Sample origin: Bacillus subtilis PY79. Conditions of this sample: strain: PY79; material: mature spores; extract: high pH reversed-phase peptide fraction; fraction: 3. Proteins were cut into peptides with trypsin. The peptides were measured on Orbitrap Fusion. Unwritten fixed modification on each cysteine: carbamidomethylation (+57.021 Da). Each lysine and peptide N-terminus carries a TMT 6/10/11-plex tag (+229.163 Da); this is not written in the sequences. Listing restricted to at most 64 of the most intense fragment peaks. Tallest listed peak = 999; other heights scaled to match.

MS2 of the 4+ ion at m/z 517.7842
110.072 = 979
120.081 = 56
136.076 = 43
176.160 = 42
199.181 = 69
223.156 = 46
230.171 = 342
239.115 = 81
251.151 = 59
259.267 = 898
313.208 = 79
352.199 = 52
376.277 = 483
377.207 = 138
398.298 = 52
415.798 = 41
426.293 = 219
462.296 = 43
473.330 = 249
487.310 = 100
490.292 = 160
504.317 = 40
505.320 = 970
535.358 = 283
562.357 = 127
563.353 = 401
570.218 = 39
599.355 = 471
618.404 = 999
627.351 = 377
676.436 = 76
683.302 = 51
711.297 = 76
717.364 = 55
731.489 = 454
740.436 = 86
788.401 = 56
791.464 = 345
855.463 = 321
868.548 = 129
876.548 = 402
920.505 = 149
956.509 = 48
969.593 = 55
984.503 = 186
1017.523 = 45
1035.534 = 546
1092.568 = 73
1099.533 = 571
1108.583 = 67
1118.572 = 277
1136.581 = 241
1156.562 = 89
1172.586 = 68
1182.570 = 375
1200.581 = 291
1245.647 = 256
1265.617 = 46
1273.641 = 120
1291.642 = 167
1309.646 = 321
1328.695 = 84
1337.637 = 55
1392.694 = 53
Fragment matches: 376.277 y1 +K | 505.320 y2 +E | 618.404 y3 +I | 731.489 y4 +L | 868.548 y5 +H | 969.593 y6 +T | 1328.695 y9 +DEN[Deamidated] | 377.207 b1 +M[Oxidation] | 490.292 b2 +L | 627.351 b3 +H | 740.436 b4 +L | 855.463 b5 +D | 984.503 b6 +E | 1099.533 b7 +N[Deamidated] | 1200.581 b8 +T | 1337.637 b9 +H | 487.310 y2-18 | 426.293 b2-64 | 563.353 b3-64 | 676.436 b4-64 | 791.464 b5-64 | 920.505 b6-64 | 1035.534 b7-64 | 1136.581 b8-64 | 1182.570 b8-18 | 1273.641 b9-64 | 462.296 a2 | 599.355 a3 | 956.509 a6 | 1172.586 a8 | 1309.646 a9 | 223.156 int(LH-28) | 239.115 int(TH) | 251.151 int(LH) | 352.199 int(THL) | 110.072 Imm-H | 230.171 tag ion
Matches: {"M[Oxidation]LHLDEN[Deamidated]THLIEK": "low", "M[Oxidation]IHLDEN[Deamidated]THLIEK": "low"}
Observed mass: 2067.108 Da